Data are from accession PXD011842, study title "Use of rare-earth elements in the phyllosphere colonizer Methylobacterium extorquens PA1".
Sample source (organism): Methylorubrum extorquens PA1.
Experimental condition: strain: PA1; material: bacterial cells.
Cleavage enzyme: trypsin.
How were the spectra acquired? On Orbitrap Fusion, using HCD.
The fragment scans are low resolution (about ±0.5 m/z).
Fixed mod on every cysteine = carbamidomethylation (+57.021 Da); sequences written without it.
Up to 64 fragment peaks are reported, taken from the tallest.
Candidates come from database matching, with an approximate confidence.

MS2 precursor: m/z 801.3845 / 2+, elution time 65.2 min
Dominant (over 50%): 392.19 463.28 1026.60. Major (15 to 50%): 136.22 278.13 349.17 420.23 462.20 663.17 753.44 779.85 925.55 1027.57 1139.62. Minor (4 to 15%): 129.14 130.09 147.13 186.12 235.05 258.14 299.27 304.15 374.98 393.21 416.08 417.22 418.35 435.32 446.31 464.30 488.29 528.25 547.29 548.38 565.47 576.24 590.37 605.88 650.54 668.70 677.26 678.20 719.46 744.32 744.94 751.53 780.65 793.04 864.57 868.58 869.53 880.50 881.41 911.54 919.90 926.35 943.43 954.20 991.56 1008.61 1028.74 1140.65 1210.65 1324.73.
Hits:
* (+43.01)-AYNAITGDYKWEK - 80%
Ion assignments: y8+ = 1026.60, b4+ = 463.28, b3+ = 392.19, b2+ = 278.13, immonium Y = 136.22, y7+ = 925.55, y9+ = 1139.62, y8+ isotope = 1027.57, y11++ = 663.17, y5+ = 753.44, y3+ = 462.20, y10+ = 1210.65, b4-NH3+ = 446.31, y1-H2O+ = 129.14, y11+ = 1324.73, b3+ isotope = 393.21, b4+ isotope = 464.30, b6+ = 677.26, b5+ = 576.24, y12++ = 744.32, y6+ = 868.58, y2-H2O+ = 258.14, y1+ = 147.13, y8-H2O+ = 1008.61, a4+ = 435.32, y4+ = 590.37, y10++ = 605.88